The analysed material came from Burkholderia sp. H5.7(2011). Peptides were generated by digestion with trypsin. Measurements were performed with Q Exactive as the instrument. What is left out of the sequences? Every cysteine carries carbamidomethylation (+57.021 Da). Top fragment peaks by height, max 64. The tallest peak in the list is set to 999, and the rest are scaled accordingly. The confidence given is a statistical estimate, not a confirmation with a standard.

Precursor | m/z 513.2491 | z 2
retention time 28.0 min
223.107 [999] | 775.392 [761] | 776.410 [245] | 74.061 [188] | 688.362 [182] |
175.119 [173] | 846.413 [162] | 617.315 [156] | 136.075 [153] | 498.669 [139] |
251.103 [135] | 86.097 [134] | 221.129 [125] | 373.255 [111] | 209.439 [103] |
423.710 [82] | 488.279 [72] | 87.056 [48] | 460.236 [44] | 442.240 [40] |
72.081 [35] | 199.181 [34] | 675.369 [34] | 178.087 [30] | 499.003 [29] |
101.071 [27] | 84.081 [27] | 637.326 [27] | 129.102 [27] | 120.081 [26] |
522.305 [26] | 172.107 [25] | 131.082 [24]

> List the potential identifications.
* SYSAEDVVR 99%

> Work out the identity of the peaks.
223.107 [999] a2 | 775.392 [761] y7 | 776.410 [245] ? | 74.061 [188] ? | 688.362 [182] y6 |
175.119 [173] y1 | 846.413 [162] ? | 617.315 [156] y5 | 136.075 [153] imm Y | 498.669 [139] ? |
251.103 [135] b2 | 86.097 [134] ? | 221.129 [125] ? | 373.255 [111] y3 | 209.439 [103] ? |
423.710 [82] ? | 488.279 [72] y4 | 87.056 [48] ? | 460.236 [44] ? | 442.240 [40] ? |
72.081 [35] imm V | 199.181 [34] ? | 675.369 [34] ? | 178.087 [30] ? | 499.003 [29] ? |
101.071 [27] ? | 84.081 [27] ? | 637.326 [27] ? | 129.102 [27] ? | 120.081 [26] ? |
522.305 [26] ? | 172.107 [25] ? | 131.082 [24] ?

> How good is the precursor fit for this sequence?
The error is +1.1 ppm relative to the theoretical m/z of 513.2485.